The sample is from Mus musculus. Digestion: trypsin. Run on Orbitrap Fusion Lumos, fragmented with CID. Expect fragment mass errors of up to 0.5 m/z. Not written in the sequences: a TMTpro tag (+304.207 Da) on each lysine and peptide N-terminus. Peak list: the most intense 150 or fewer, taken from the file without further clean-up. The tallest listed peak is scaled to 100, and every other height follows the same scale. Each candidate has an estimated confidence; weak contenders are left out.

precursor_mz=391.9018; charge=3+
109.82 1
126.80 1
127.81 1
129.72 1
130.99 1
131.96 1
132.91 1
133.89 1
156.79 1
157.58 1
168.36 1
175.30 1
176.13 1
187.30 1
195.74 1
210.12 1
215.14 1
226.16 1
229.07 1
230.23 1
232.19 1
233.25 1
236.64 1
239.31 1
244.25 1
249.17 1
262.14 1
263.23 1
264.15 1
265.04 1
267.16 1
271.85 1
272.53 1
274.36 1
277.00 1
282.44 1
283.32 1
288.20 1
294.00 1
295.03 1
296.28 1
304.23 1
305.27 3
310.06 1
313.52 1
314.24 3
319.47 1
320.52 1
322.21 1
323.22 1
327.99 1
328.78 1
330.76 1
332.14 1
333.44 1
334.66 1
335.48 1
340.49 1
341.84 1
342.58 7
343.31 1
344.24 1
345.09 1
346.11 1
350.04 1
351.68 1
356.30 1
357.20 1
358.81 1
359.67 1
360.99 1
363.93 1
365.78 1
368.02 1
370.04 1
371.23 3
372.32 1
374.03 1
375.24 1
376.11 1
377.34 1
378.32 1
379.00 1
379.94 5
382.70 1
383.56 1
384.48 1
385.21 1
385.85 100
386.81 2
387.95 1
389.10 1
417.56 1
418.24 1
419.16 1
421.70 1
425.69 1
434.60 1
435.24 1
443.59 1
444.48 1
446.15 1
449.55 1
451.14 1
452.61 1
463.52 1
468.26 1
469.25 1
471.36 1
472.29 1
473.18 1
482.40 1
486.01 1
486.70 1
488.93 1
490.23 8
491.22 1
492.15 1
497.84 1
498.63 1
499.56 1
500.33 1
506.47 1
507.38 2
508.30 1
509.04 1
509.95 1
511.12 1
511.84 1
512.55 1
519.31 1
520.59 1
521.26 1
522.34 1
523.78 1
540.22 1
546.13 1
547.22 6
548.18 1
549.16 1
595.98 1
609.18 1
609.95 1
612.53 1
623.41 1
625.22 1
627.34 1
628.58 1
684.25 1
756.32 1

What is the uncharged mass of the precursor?
Computed: 1172.684 Da. Method: (m/z − 1.00728) × 3.

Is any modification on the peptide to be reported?
None to report.

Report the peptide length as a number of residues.
The peptide is 7 residues long.

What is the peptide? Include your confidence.
LEHTTLR, 98%

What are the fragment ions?
* 385.85 = parent-H2O 3+
* 490.23 = y4
* 342.58 = b3 2+
* 547.22 = b2
* 371.23 = y3-H2O
* 314.24 = y5 2+
* 305.27 = y5-H2O 2+
* 491.22 = y4 iso1
* 548.18 = b2 iso1
* 372.32 = y3-H2O iso1

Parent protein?
DNA-directed RNA polymerase II subunit RPB1 (Polr2a, P08775), residues 1161 to 1167.